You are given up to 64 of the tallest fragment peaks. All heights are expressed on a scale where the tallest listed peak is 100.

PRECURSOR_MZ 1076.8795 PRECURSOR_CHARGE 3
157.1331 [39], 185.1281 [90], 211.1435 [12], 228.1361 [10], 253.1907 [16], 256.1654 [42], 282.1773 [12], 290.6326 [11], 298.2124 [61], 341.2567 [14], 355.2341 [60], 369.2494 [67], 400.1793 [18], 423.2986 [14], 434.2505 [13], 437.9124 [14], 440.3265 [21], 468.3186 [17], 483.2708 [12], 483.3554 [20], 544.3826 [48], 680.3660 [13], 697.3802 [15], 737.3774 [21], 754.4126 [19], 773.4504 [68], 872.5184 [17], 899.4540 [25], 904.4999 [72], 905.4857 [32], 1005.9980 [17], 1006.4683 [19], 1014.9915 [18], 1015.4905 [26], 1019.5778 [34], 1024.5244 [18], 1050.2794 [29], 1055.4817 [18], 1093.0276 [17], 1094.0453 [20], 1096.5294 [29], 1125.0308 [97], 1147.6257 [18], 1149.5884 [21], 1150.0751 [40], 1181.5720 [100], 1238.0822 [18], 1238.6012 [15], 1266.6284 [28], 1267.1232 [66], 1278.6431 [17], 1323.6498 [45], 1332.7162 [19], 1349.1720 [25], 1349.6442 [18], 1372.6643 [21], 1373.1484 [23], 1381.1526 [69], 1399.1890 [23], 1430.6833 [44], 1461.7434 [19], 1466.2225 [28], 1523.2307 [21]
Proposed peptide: IALAVDNGILGYEM(ox)YQEGQQFVGGDGIVKK, probability 99%
PTMs: oxidation on M14
Molecular formula: C144H226N36O46S
Bonds covered: 18 of 29
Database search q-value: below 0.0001
From protein: UPF0597 protein ABID13_002835 (ABID13_002835, A0A3E2VS49)
Peak annotations: {"544.38": "y5", "773.45": "y8", "872.52": "y9", "1019.58": "y10", "1147.63": "y11", "1332.72": "y13", "1461.74": "y14", "1014.99": "y18²⁺", "1096.53": "y19²⁺", "1125.03": "y20²⁺", "1181.57": "y21²⁺", "1266.63": "y23²⁺", "1323.65": "y24²⁺", "1381.15": "y25²⁺", "1430.68": "y26²⁺", "1466.22": "y27²⁺", "185.13": "b2", "298.21": "b3", "369.25": "b4", "468.32": "b5", "697.38": "b7", "754.41": "b8", "1006.00": "y18-H2O²⁺", "1006.47": "y18-NH3²⁺", "1093.03": "y20-CH4SO²⁺", "1372.66": "y25-NH3²⁺", "680.37": "b7-NH3", "737.38": "b8-NH3", "157.13": "a2", "341.26": "a4", "256.17": "internal ALA", "355.23": "internal ALAV", "400.18": "internal AVDN", "1015.49": "y18²⁺ 13C", "1267.12": "y23²⁺ 13C"}

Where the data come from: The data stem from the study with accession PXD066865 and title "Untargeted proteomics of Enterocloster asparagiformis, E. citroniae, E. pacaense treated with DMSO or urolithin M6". Recorded for this sample: material: cell lysate; treatment: vehicle (DMSO); time: 4 h. Protease for the digest: trypsin. Instrument: Orbitrap Fusion.